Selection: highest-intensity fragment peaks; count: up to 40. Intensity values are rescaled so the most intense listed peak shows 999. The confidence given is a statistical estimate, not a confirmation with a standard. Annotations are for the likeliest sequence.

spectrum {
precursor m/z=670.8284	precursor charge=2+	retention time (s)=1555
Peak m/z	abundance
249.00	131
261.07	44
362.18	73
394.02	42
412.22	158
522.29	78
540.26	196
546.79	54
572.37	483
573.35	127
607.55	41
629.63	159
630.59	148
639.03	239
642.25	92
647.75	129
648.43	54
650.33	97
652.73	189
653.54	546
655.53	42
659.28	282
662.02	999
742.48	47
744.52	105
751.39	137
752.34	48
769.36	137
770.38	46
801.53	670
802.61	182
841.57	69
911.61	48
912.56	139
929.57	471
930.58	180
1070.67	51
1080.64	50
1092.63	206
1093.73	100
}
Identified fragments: y(3) = 261.07, y(4) = 362.18, y(6) = 572.37, y(8) = 744.52, y(9) = 801.53, y(10) = 929.57, y(11) = 1092.63, y(11)++ = 546.79, b(2) = 249.00, b(3) = 412.22, b(4) = 540.26, b(7) = 769.36, b(10) = 1080.64, y(7)-H2O = 655.53, y(10)-H2O = 911.61, y(10)-NH3 = 912.56, b(4)-H2O = 522.29, b(6)-H2O = 650.33, b(7)-H2O = 751.39, precursor-H2O++ = 662.02, y(6) isotope = 573.35, b(7) isotope = 770.38, y(9) isotope = 802.61, y(10) isotope = 930.58, y(11) isotope = 1093.73
Matches: {"M[+15.9949]TYQGATPLTGGK": "99%"}
Mods: oxidation on M1; Elemental formula: C57H93N15O20S; Monoisotopic mass: 1339.6442 Da; Error: -1.5 ppm; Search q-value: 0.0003; Neutral mass: 1339.642 Da; Stretches of unproven order: M1-T2, A6-T7, P8-L9, G11-K13

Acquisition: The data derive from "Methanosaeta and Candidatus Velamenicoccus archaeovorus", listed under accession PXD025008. Sample conditions: run type: fraction series; organism: Methanosaeta and Candidatus Velamenicoccus archaeovorus (enrichment culture); material: cells; medium: methanogenic medium with limonene as carbon source; fraction: gel slice 02. Digestion enzyme: trypsin. Setup: LTQ Orbitrap Velos, CID. Fragments were measured at unit resolution, so match them within 0.5 m/z.